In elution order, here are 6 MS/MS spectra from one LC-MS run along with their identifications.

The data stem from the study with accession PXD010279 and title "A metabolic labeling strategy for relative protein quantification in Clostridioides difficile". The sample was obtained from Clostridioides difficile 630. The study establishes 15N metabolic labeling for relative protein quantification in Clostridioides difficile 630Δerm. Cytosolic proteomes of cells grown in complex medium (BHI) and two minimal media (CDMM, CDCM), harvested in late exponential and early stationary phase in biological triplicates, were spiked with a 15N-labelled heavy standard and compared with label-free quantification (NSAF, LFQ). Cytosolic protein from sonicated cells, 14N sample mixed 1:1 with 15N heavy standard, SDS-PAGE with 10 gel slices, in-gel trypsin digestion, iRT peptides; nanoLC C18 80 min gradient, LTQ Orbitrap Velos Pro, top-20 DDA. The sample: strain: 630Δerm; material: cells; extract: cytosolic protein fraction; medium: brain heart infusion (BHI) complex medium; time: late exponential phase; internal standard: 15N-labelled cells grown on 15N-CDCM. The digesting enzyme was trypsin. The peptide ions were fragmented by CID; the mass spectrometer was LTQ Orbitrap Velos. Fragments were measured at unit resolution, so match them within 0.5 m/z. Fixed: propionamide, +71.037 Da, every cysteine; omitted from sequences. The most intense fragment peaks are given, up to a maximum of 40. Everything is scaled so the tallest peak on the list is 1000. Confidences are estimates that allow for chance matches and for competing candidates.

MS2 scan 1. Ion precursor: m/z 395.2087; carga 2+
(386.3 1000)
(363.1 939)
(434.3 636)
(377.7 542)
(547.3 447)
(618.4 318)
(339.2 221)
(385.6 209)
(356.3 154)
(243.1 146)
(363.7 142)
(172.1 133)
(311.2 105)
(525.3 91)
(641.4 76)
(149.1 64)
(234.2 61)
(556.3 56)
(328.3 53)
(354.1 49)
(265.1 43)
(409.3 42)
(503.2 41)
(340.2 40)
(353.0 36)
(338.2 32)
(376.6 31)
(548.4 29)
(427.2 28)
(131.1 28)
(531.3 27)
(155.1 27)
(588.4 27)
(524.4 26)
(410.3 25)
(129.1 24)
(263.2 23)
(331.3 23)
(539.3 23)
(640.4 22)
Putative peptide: GNAIAESK
Match confidence: 99%
Explained intensity: 72%
From protein: 2,3-bisphosphoglycerate-independent phosphoglycerate mutase (gpmI, Q181T7)
Order not fixed by the main ion series: G1-N2, S7-K8
Peak assignments: 129.1 (y(1)-H2O), 155.1 (b(2)-NH3), 172.1 (b(2)), 234.2 (y(2)), 243.1 (b(3)), 328.3 (a(4)), 338.2 (b(4)-H2O), 339.2 (b(4)-NH3), 356.3 (b(4)), 363.1 (y(3)), 386.3 (precursor-H2O 2+), 409.3 (b(5)-H2O), 427.2 (b(5)), 434.3 (y(4)), 539.3 (b(6)-NH3), 547.3 (y(5)), 548.4 (y(5) isotope), 556.3 (b(6)), 618.4 (y(6))

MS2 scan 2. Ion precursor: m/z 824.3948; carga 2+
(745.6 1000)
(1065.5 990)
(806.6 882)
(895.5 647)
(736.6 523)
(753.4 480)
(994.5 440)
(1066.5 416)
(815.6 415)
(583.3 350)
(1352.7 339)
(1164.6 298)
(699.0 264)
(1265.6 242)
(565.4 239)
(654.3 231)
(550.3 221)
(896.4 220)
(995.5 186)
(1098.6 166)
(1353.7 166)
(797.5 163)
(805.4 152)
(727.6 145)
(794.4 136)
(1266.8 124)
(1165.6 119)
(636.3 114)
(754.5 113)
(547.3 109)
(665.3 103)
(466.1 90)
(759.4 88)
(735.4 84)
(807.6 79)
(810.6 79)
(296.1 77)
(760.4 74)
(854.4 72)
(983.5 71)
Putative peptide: TGHSTVAVTEDGTSTGK
Match confidence: 99%
Explained intensity: 81%
From protein: Inositol-5'-monophosphate dehydrogenase (IMP dehydrogenase) (IMPDH) (IMPD) (guaB, Q185K9)
Order not fixed by the main ion series: T1-G2, G12-K17
Peak assignments: 296.1 (b(3)), 466.1 (b(5)-H2O), 550.3 (y(6)), 565.4 (b(6)-H2O), 583.3 (b(6)), 636.3 (b(7)-H2O), 654.3 (b(7)), 665.3 (y(7)), 735.4 (b(8)-H2O), 736.6 (y(15)-H2O 2+), 745.6 (y(15) 2+), 753.4 (b(8)), 754.5 (b(8) isotope), 794.4 (y(8)), 815.6 (precursor-H2O 2+), 854.4 (b(9)), 895.5 (y(9)), 896.4 (y(9) isotope), 983.5 (b(10)), 994.5 (y(10)), 995.5 (y(10) isotope), 1065.5 (y(11)), 1066.5 (y(11) isotope), 1098.6 (b(11)), 1164.6 (y(12)), 1165.6 (y(12) isotope), 1265.6 (y(13)), 1266.8 (y(13) isotope), 1352.7 (y(14)), 1353.7 (y(14) isotope)

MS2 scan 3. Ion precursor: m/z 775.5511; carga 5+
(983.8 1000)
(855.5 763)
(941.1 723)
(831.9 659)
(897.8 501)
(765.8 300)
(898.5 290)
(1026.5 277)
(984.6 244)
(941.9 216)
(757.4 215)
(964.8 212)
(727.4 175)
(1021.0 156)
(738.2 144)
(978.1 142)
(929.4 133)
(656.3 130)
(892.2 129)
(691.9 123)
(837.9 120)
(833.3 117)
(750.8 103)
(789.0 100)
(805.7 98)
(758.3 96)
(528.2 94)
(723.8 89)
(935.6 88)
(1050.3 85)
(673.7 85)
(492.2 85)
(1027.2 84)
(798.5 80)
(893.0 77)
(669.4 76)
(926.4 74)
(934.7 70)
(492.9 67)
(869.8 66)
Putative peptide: AAQEQQAAQGAEQAQDNGPKDDNVVDADFKEVDEDK
Match confidence: 90%
Explained intensity: 38%
From protein: Chaperone protein DnaK (dnaK, Q182E8)
Order not fixed by the main ion series: A1-Q5, G10-A11, Q13-Q15, D16-K36
Peak assignments: 528.2 (b(5)), 656.3 (b(6)), 727.4 (b(7)), 789.0 (y(21) 3+), 798.5 (b(8)), 897.8 (y(24) 3+), 926.4 (b(9)), 941.1 (y(25) 3+), 983.8 (y(27) 3+), 1026.5 (a(11) or y(28) 3+)

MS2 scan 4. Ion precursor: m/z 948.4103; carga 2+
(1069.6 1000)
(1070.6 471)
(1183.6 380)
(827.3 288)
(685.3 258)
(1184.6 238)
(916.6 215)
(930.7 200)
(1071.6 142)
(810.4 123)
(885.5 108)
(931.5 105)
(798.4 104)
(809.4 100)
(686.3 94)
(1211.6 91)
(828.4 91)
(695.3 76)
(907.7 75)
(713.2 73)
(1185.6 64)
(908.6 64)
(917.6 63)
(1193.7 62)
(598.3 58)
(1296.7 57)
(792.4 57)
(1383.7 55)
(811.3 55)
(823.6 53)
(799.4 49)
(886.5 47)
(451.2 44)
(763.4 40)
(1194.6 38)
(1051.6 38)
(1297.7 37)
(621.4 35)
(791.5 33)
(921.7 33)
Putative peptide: YSDM[Oxidation]SLNPSSLSFM[Oxidation]ER
Match confidence: 99%
Explained intensity: 76%
From protein: Aminotransferase (CD630_25150, Q182K1)
Order not fixed by the main ion series: Y1-S2, D3-M4, P8-S9, M14-R16
Peak assignments: 451.2 (y(3)), 598.3 (y(4)), 685.3 (y(5)), 686.3 (y(5) isotope), 695.3 (b(6)-H2O), 713.2 (b(6)), 798.4 (y(6)), 809.4 (b(7)-H2O), 810.4 (b(7)-NH3), 811.3 (b(7)-NH3 isotope), 823.6 (y(14) 2+), 827.3 (b(7)), 828.4 (b(7) isotope), 885.5 (y(7)), 886.5 (y(7) isotope), 1051.6 (y(9)-H2O), 1069.6 (y(9)), 1070.6 (y(9) isotope), 1183.6 (y(10)), 1184.6 (y(10) isotope), 1211.6 (b(11)), 1296.7 (y(11)), 1297.7 (y(11) isotope), 1383.7 (y(12))

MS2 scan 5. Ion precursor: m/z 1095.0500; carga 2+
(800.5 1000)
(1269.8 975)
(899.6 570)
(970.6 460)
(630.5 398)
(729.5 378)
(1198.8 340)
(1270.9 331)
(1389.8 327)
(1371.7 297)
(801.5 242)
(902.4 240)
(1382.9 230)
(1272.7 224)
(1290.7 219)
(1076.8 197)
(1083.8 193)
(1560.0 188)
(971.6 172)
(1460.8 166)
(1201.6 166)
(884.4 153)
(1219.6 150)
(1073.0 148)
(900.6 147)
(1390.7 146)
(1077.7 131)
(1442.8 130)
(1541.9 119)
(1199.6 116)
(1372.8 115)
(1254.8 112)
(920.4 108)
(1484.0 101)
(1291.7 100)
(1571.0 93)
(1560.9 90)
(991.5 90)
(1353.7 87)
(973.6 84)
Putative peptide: SGETEDSTIADLAVAVNAGQIK
Match confidence: 99%
Explained intensity: 91%
From protein: Enolase (eno, Q181T5)
Order not fixed by the main ion series: S1-D6, N17-K22
Peak assignments: 630.5 (y(6)), 729.5 (y(7)), 800.5 (y(8)), 801.5 (y(8) isotope), 899.6 (y(9)), 900.6 (y(9) isotope), 902.4 (b(9)-H2O), 920.4 (b(9)), 970.6 (y(10)), 971.6 (y(10) isotope), 973.6 (b(10)-H2O), 991.5 (b(10)), 1083.8 (y(11)), 1198.8 (y(12)), 1199.6 (y(12) isotope), 1201.6 (b(12)-H2O), 1219.6 (b(12)), 1269.8 (y(13)), 1270.9 (y(13) isotope), 1272.7 (b(13)-H2O), 1290.7 (b(13)), 1291.7 (b(13) isotope), 1371.7 (b(14)-H2O), 1372.8 (b(14)-H2O isotope), 1382.9 (y(14)), 1389.8 (b(14)), 1390.7 (b(14) isotope), 1442.8 (b(15)-H2O), 1460.8 (b(15)), 1484.0 (y(15)), 1541.9 (b(16)-H2O), 1560.0 (b(16)), 1560.9 (b(16) isotope), 1571.0 (y(16))

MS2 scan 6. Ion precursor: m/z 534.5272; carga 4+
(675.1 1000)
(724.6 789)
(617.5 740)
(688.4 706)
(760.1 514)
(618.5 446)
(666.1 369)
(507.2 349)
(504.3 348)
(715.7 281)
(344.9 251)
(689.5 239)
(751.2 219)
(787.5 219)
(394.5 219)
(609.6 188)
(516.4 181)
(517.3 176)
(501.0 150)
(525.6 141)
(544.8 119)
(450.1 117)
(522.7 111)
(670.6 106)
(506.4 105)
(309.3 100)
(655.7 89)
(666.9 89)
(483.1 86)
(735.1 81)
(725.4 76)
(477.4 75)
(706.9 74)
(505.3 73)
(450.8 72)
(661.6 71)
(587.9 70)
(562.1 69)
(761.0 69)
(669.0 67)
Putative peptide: GNSDEEKFQSLLVAIEDLK
Match confidence: 99%
Explained intensity: 69%
From protein: Aldehyde-alcohol dehydrogenase (adhE1, Q184F6)
Order not fixed by the main ion series: G1-N2, S3-S10, E16-K19
Peak assignments: 309.3 (y(5) 2+), 344.9 (y(6) 2+), 394.5 (y(7) 2+), 450.8 (y(8) 2+), 504.3 (y(4)), 505.3 (y(4) isotope), 507.2 (y(9) 2+), 562.1 (b(10) 2+), 609.6 (b(11)-H2O 2+), 617.5 (y(5)), 655.7 (y(17) 3+), 666.1 (b(12)-H2O 2+), 675.1 (b(12) 2+), 688.4 (y(6)), 689.5 (y(6) isotope), 724.6 (b(13) 2+), 760.1 (b(14) 2+), 787.5 (y(7))